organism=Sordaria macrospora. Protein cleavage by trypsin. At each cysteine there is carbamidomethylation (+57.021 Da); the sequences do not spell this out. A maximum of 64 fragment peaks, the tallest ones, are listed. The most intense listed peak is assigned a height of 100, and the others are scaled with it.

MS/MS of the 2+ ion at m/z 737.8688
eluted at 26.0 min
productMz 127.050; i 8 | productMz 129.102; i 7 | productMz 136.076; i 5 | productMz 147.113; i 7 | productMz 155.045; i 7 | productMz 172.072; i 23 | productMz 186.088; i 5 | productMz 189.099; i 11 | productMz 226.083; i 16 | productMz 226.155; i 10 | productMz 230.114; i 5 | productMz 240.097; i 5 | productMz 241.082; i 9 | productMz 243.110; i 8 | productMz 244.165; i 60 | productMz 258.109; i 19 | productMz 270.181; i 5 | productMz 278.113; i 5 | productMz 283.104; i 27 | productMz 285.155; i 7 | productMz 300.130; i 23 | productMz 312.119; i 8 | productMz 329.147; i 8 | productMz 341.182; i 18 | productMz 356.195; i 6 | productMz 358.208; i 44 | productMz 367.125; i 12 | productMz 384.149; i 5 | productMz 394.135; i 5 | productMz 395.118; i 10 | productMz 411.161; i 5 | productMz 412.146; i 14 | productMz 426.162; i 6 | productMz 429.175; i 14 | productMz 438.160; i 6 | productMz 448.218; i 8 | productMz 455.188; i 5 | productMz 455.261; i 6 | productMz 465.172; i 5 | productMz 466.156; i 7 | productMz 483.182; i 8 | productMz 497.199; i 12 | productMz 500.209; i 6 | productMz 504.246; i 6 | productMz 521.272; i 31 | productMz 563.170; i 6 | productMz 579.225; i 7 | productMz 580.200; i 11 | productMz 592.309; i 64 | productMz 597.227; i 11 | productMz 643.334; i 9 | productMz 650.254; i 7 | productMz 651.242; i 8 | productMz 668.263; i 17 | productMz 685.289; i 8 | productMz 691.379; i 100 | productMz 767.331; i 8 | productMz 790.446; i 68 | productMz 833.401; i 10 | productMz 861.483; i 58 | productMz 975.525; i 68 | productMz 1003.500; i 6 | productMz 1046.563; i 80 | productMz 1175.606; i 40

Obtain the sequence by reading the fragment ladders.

Precursor (2+) at m/z 737.8688: neutral mass 1473.723 Da.

From the C-terminus, the y series, with water plus one proton (19.018) as its origin:
y1 147.113: +128.095 = K
y2 244.165: +97.052 = P
y3 358.208: +114.043 = N
y4 521.272: +163.064 = Y
y5 592.309: +71.037 = A
y6 691.379: +99.070 = V
y7 790.446: +99.067 = V
y8 861.483: +71.037 = A
y9 975.525: +114.042 = N
y10 1046.563: +71.038 = A
y11 1175.606: +129.043 = E
From the last y ion to the whole peptide (MH+): 299.12 = a gap, not read here

b ions in order from the N-terminus, measured from a proton (1.007):
b2 172.072: +171.065 = a gap, perhaps G + N
b3 300.130: +128.058 = Q
b4 429.175: +129.045 = E
b5 500.209: +71.034 = A
b7 685.289: +185.080 = a gap, perhaps A + N, or G + Q

Putting the steps together: [171.065]QEANAVVAYNPK. This is not a full sequence.

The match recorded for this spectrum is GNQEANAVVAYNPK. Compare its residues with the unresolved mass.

GN accounts for the 171.065 gap (calc. 171.064).
Calculated mass 1473.721 Da; observed 1473.723 Da.

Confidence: near certain, 99%
Assignments:
129.102 y1-H2O
136.076 imm. Y
147.113 y1
155.045 b2-NH3
172.072 b2
186.088 internal-AN
226.155 y2-H2O
230.114 internal-QE-CO
240.097 internal-QE-H2O
243.110 internal-NQ
244.165 y2
258.109 internal-QE
270.181 internal-AVV
278.113 internal-YN
283.104 b3-NH3
285.155 internal-NAV
300.130 b3
329.147 internal-QEA
341.182 y3-NH3
356.195 internal-ANAV
358.208 y3
411.161 b4-H2O
412.146 b4-NH3
429.175 b4
448.218 internal-VAYN
483.182 b5-NH3
500.209 b5
504.246 y4-NH3
521.272 y4
592.309 y5
597.227 b6-NH3
643.334 y12-H2O^2
668.263 b7-NH3
685.289 b7
691.379 y6
767.331 b8-NH3
790.446 y7
861.483 y8
975.525 y9
1046.563 y10
1175.606 y11